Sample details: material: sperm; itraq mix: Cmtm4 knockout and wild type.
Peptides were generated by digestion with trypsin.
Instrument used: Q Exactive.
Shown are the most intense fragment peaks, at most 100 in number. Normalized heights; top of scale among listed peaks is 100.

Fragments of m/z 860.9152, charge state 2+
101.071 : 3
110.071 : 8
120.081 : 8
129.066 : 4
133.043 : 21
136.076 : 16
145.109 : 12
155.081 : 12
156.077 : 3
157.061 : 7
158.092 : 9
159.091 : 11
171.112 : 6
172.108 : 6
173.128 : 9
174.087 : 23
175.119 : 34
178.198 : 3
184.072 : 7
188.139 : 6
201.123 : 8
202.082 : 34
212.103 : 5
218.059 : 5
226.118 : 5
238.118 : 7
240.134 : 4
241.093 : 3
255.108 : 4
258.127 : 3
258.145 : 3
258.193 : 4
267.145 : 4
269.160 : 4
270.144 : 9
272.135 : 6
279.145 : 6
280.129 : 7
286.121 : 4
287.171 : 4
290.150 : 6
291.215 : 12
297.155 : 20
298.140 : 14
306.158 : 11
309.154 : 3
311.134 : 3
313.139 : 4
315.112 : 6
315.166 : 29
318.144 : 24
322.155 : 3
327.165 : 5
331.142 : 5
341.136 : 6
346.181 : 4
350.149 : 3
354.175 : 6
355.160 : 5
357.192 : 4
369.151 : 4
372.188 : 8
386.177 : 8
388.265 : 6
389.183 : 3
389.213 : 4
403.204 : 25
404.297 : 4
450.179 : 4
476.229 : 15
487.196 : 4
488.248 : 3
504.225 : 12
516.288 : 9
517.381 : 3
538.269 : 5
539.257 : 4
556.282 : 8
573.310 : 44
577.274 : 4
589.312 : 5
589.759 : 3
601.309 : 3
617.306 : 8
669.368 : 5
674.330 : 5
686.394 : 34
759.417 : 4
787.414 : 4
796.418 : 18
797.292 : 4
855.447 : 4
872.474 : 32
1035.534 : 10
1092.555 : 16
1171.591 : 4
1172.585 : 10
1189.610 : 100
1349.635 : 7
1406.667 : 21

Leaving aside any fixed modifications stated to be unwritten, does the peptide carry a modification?
Yes, it is modified: carbamidomethylation on C5.

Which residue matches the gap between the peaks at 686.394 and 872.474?
The difference is 186.080, which corresponds to tryptophan (W), residue mass 186.079.

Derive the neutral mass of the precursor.
1719.816 Da; that is (m/z − 1.00728) times 2.

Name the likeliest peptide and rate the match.
NSLGC(cam)PGYWLGLGGNR
Match probability: 0.99
Also possible: none

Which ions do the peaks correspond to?
Imm-C(cam) 133.043, Imm-Y 136.076, internal PG 155.081, y1-NH3+ 158.092, Imm-W 159.091, internal LG 171.112, internal SL-CO 173.128, a2+ 174.087, y1+ 175.119, b2-H2O+ 184.072, internal SL 201.123, b2+ 202.082, internal GC(cam) 218.059, internal SLG-H2O 240.134, internal SLG 258.145, y2-NH3+ 272.135, a3+ 287.171, b3-H2O+ 297.155, b3-NH3+ 298.140, internal GC(cam)P 315.112, b3+ 315.166, internal PGY 318.144, internal YW-CO 322.155, internal LGC(cam) 331.142, y3+ 346.181, internal YW 350.149, b4-H2O+ 354.175, b4-NH3+ 355.160, internal WLG 357.192, b4+ 372.188, y4-NH3+ 386.177, y4+ 403.204, internal PGYW 504.225, y5+ 516.288, y10-NH3++ 538.269, y6-NH3+ 556.282, y6+ 573.310, internal PGYWL 617.306, y7-NH3+ 669.368, internal PGYWLG 674.330, y7+ 686.394, y8-NH3+ 855.447, y8+ 872.474, y9+ 1035.534, y10+ 1092.555, y11-NH3+ 1172.585, y11+ 1189.610, y12+ 1349.635, y13+ 1406.667

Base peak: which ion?
mz=1189.610; ion=y11+; description=the last 11 residues (PGYWLGLGGNR), charge 1+